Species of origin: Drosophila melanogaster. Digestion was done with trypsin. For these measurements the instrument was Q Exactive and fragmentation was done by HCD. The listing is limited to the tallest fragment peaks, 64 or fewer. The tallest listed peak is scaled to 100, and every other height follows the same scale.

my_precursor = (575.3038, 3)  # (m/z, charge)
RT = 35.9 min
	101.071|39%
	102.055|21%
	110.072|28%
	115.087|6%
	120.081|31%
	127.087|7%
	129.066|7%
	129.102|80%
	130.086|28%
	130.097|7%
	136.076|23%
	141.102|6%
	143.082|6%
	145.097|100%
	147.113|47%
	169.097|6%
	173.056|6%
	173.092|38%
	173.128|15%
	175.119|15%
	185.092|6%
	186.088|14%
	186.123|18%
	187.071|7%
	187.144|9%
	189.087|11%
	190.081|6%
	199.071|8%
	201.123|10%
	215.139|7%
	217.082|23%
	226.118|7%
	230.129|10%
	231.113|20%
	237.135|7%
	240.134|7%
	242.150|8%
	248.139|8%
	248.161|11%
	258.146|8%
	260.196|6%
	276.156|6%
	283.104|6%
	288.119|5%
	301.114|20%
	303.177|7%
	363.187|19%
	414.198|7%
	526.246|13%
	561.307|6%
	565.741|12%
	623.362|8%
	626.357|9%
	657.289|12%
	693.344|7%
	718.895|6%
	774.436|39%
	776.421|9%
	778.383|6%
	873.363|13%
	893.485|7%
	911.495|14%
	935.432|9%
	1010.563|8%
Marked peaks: 147.113 y1 | 260.196 y2 | 774.436 y7 | 911.495 y8 | 1010.563 y9 | 626.357 y11^2+ | 718.895 y13^2+ | 173.092 b2 | 288.119 b3 | 129.102 y1-H2O | 130.086 y1-NH3 | 893.485 y8-H2O | 561.307 y10-NH3^2+ | 145.097 a2 | 301.114 int(DGQ) | 414.198 int(DGQL) | 101.071 Q immonium | 110.072 H immonium
Plausible peptides:
  TADGQLQVHPQTTSLK, probability 0.99
Elemental formula: C73H122N22O26
Precursor mass error: -0.3 ppm
Share of listed intensity explained: 50%
Backbone bonds with an ion: 8 of 15
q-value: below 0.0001
From protein: Inositol-3-phosphate synthase (Inos, O97477)
Taxon: Drosophila melanogaster
Measured neutral mass: 1722.890 Da
Order taken from the database: T1-A2, G4-Q5, L6-Q7, P10-S14